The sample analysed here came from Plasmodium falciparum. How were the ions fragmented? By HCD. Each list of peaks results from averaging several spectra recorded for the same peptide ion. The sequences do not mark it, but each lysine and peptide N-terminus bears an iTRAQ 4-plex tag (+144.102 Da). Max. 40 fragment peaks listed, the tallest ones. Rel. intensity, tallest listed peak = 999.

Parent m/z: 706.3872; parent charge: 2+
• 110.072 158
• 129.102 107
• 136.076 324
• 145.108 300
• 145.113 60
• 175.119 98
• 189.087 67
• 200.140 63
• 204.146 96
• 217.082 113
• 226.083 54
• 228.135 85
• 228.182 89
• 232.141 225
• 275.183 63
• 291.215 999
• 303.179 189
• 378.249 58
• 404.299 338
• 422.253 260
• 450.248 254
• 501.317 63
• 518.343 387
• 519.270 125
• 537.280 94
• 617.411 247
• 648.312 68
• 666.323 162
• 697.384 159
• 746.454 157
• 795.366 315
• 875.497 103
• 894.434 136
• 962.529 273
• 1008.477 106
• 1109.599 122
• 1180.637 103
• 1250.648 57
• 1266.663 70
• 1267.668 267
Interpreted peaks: 145.108 -> intact tag; 189.087 -> internal-SE-CO; 200.140 -> internal-NI-CO; 204.146 -> a1; 217.082 -> internal-SE; 228.135 -> internal-NI; 232.141 -> b1; 275.183 -> a2; 291.215 -> y1; 303.179 -> b2; 404.299 -> y2; 422.253 -> a3; 450.248 -> b3; 501.317 -> y3-NH3; 518.343 -> y3; 519.270 -> b4-H2O; 537.280 -> b4; 617.411 -> y4; 648.312 -> b5-H2O; 666.323 -> b5; 697.384 -> precursor-H2O 2+; 746.454 -> y5; 795.366 -> b6; 875.497 -> y6; 894.434 -> b7; 962.529 -> y7; 1008.477 -> b8; 1109.599 -> y8; 1180.637 -> y9
ID: SAFSEEVNIK, probability 0.99
Mods: only the fixed ones
Formula: C57[13C]6H102N14[15N]2O20
Calculated mass: 1410.7598 Da
Share of listed intensity explained: 81%
Cleavages seen: 9 of 9
Residues the ladder does not order: none